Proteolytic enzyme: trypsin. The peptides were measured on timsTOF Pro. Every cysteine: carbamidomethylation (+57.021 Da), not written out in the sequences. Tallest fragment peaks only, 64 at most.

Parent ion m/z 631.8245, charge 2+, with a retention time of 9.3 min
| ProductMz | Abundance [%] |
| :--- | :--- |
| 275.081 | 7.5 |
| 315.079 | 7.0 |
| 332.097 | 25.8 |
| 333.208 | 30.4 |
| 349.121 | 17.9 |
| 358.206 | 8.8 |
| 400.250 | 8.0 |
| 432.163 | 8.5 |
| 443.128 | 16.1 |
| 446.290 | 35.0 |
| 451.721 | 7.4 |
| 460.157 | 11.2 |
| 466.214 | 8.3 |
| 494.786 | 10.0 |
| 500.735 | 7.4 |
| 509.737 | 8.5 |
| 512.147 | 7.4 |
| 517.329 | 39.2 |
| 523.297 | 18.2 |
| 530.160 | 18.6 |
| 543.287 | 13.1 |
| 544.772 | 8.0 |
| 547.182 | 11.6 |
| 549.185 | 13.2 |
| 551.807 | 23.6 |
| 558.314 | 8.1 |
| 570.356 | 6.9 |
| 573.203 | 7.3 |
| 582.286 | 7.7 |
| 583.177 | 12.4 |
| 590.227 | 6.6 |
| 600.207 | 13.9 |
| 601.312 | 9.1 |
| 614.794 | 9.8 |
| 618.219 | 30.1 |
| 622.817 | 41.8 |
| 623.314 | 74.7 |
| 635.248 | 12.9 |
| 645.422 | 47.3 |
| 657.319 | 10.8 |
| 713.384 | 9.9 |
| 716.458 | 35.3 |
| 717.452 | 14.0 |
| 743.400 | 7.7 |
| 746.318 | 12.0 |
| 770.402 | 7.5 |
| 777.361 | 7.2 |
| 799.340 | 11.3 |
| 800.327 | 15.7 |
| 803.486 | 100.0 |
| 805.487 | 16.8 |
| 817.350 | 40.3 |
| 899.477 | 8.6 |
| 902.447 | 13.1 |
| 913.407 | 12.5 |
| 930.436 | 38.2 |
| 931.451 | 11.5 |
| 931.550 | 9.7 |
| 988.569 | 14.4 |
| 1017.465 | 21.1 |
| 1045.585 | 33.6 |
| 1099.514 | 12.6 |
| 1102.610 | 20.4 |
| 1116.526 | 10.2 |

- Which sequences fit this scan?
  CGGGQSAKALSVK
Posterior probability: 0.99

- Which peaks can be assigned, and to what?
  b(3) = 275.08 | b(4) = 332.10 | y(3) = 333.21 | internal SAKA = 358.21 | internal KALS = 400.25 | a(5) = 432.16 | b(5)-NH3 = 443.13 | y(4) = 446.29 | b(5) = 460.16 | y(10)^2 = 494.79 | y(5) = 517.33 | y(11)^2 = 523.30 | b(6)-NH3 = 530.16 | y(12)-NH3^2 = 543.29 | b(6) = 547.18 | y(12)^2 = 551.81 | a(7) = 590.23 | b(7)-H2O = 600.21 | b(7) = 618.22 | p-H2O^2 = 622.82 | p-NH3^2 = 623.31 | y(6) = 645.42 | y(7) = 716.46 | b(8) = 746.32 | b(9)-H2O = 799.34 | b(9)-NH3 = 800.33 | y(8) = 803.49 | b(9) = 817.35 | b(10)-NH3 = 913.41 | b(10) = 930.44 | y(9) = 931.55 | y(10) = 988.57 | b(11) = 1017.47 | y(11) = 1045.59 | b(12)-NH3 = 1099.51 | y(12) = 1102.61 | b(12) = 1116.53

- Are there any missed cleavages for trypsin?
  The enzyme failed to cut after K8, giving a count of 1.

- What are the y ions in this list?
  y3, y4, y5, y6, y7, y8, y9, y10, y11 and y12.